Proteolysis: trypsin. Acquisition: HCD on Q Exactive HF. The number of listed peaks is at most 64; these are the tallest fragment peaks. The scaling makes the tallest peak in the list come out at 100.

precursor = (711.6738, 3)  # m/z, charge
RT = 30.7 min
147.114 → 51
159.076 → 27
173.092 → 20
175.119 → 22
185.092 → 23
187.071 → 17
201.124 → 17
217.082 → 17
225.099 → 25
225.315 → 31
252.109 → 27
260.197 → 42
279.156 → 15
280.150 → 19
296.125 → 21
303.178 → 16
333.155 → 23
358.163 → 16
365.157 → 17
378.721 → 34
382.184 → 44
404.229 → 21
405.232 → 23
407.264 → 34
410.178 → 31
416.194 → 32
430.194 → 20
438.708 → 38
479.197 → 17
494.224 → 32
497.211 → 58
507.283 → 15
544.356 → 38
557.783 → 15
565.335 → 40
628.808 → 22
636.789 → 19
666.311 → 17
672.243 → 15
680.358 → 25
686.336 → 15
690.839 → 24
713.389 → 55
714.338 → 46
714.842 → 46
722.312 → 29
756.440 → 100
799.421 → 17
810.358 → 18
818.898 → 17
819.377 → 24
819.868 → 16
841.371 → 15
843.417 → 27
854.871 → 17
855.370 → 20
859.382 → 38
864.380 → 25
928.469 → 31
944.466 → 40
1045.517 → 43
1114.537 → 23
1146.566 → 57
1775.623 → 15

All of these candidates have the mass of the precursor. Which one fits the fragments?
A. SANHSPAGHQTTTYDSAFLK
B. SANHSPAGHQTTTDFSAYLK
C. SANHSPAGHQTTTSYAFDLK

Choose A, SANHSPAGHQTTTYDSAFLK.

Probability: 99%
Peaks accounted for:
y1: 147.11
b2: 159.08
int. SP: 185.09
int. HS: 225.10
int. NH: 252.11
y2: 260.20
b7 2+: 333.16
a4: 382.18
y3: 407.26
b4: 410.18
b9 2+: 430.19
b5-H2O: 479.20
b10 2+: 494.22
b5: 497.21
y5: 565.34
y11-H2O 2+: 628.81
b13-H2O 2+: 636.79
y6: 680.36
b8: 722.31
y15 2+: 818.90
b9-H2O: 841.37
y7: 843.42
b17-H2O 2+: 854.87
b17-NH3 2+: 855.37
b9: 859.38
y8: 944.47
y9: 1045.52
y10: 1146.57
Likely interfering peptide: AEKELDIEGNDAEPSEGEGDPDKIQR (4+, m/z 711.08): y1 175.12, y2 303.18, y4 544.36, b6 686.34, y6 756.44, b7 799.42